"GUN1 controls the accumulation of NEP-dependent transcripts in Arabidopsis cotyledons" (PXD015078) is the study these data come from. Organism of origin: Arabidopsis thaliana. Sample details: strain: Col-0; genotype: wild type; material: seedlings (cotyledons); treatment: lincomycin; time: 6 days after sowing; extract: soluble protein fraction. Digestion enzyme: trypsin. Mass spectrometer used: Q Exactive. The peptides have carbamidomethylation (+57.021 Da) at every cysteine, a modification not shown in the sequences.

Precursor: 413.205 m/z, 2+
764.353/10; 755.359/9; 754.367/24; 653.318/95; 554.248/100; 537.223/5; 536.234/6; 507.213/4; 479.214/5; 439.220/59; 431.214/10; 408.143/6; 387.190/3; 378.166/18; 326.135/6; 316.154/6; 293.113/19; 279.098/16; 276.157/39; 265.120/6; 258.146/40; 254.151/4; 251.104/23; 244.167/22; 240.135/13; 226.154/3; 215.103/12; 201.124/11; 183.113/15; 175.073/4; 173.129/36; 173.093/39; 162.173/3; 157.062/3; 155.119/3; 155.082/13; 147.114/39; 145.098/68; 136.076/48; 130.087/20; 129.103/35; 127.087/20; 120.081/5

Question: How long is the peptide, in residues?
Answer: The peptide has 7 residues.

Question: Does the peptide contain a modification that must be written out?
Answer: No reportable modification.

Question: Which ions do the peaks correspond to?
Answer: y1 +K at 147.114, y2 +E at 276.157, y3 +Y at 439.220, y4 +D at 554.248, y5 +V at 653.318, y6 +T at 754.367, b2 +AT at 173.093, b4 +VD at 387.190, y1-H2O at 129.103, y1-NH3 at 130.087, y2-H2O at 258.146, y4-H2O at 536.234, y4-NH3 at 537.223, b2-H2O at 155.082, b3-H2O at 254.151, a2 at 145.098, a3 at 244.167, internal TV-CO at 173.129, internal TV-H2O at 183.113, internal TV at 201.124, internal VD at 215.103, internal DY-CO at 251.104, internal YE-CO at 265.120, internal DY at 279.098, internal YE at 293.113, internal TVD at 316.154, internal VDY at 378.166, internal DYE at 408.143, internal TVDY at 479.214, internal VDYE at 507.213, Y immonium at 136.076

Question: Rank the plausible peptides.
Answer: ATVDYEK (0.99)

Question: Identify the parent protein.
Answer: S-adenosylmethionine synthase 1 (SAM1, P23686), residues 61 to 67 (shared; other genes: 1).

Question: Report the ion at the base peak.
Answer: At m/z 554.248: y4, corresponding to the last 4 residues (DYEK), charge 1+.

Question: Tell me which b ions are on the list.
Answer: b2 and b4.

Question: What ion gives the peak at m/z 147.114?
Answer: m/z 147.114 = y1; the last residue (K), charge 1+.